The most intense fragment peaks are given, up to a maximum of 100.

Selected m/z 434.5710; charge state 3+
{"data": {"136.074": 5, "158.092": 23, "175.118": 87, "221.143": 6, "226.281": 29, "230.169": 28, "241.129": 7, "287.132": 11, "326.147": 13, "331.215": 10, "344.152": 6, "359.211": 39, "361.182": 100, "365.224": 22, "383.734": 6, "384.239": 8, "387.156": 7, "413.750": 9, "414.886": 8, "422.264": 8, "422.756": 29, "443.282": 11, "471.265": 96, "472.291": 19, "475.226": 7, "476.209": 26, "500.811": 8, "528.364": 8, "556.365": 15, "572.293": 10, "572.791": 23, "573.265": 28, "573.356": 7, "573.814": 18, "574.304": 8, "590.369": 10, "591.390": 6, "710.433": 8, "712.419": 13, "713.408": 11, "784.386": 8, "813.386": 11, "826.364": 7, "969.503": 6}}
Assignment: [TMT6plex]-EITRPN[Deamidated]GER, confident, 99%
Modified residues: a TMT 6/10/11-plex tag on the N-terminus and deamidation on N6
Formula: C51[13C]4H93N16[15N]O19
Calculated monoisotopic mass: 1300.6938 Da
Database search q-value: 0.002
Protein match: Zinc finger MYM-type protein 3 (ZMYM3, Q14202)
Labelled peaks: y1-NH3 (158.092), y1 (175.118), tag ion (230.169), y5^2 (287.132), a1 (331.215), y3-NH3 (344.152), b1 (359.211), y3 (361.182), b4^2 (365.224), b5^2 (413.750), b6^2 (471.265), b2 (472.291), y4 (476.209), y5 (573.265), b4-NH3 (712.419), y7-NH3 (813.386)

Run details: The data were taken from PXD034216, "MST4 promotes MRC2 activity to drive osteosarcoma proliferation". Sample origin: Homo sapiens. Sample conditions: strain: SaOS-2; material: osteosarcoma cells; tmt mix: MST4 overexpression and empty vector control, three replicates each. Proteins were cut into peptides with trypsin. The mass spectrometer used was Orbitrap Fusion, with HCD as the fragmentation method.